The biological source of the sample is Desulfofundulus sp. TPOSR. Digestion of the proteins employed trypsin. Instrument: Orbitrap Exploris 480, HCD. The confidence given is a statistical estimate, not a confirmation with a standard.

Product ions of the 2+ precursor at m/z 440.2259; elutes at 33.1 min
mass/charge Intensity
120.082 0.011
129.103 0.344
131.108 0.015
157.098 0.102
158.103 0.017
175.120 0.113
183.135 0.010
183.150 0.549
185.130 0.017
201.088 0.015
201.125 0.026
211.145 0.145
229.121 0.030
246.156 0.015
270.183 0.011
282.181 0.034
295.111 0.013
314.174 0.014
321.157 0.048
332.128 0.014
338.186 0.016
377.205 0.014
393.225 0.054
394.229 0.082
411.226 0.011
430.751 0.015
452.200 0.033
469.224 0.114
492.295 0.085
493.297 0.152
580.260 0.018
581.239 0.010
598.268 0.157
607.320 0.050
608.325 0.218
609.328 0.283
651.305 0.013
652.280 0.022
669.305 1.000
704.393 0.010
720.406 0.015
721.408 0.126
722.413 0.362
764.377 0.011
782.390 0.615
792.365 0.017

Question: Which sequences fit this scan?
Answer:
- PLAEMYR (very strong, 99%)

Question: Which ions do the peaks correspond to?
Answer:
ion	m/z
y5	669.305
y6	782.390
a2	183.150
y4	598.268
b2	211.145
y3	469.224
y1	175.120
y2-NH3	321.157
b3	282.181
y3-NH3	452.200
y5-NH3	652.280
y4-H2O	580.260
internal LA	185.130
y2	338.186
internal AE	201.088
internal AEM	332.128
internal LAE	314.174
internal MY	295.111
y6-H2O	764.377
b4	411.226
y4-NH3	581.239

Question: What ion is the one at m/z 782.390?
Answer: That peak, m/z 782.390, is y6: the last 6 residues (LAEMYR), charge 1+.

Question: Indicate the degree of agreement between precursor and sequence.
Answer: The calculated m/z equals 440.2233; accordingly, the error equals +5.9 ppm.

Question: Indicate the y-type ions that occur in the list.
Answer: y1, y2, y3, y4, y5 and y6.